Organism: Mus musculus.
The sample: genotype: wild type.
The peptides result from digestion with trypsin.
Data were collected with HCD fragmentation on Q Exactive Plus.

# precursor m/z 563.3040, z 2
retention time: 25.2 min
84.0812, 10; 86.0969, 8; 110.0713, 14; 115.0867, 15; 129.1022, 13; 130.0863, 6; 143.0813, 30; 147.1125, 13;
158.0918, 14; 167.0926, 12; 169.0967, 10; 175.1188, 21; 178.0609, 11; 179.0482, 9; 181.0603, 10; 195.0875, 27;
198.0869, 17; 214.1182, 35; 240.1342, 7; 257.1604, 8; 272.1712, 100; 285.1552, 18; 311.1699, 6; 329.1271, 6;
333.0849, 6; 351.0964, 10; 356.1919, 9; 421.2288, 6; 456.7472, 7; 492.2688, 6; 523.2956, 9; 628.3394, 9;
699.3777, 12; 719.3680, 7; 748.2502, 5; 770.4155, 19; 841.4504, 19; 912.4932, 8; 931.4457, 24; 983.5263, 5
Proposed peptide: AAAAAAVAAADPR
Chance of being right: 98%
Alternative assignments: none
Modifications: none | Molecular formula: C47H80N16O16 | Precursor mass error: -0.3 ppm | Bonds covered: 7 of 12 | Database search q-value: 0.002 | Source protein: Protein stum homolog (Stum, Q0VBF8) | Observed mass: 1124.593 Da | Order taken from the database: V7-D11
Matched peaks:
| m/z | ion |
|---|---|
| 175.1188 | y1 |
| 272.1712 | y2 |
| 699.3777 | y7 |
| 770.4155 | y8 |
| 841.4504 | y9 |
| 421.2288 | y9^2 |
| 912.4932 | y10 |
| 456.7472 | y10^2 |
| 983.5263 | y11 |
| 492.2688 | y11^2 |
| 143.0813 | b2 |
| 214.1182 | b3 |
| 285.1552 | b4 |
| 356.1919 | b5 |
| 158.0918 | y1-NH3 |
| 115.0867 | a2 |
| 257.1604 | a4 |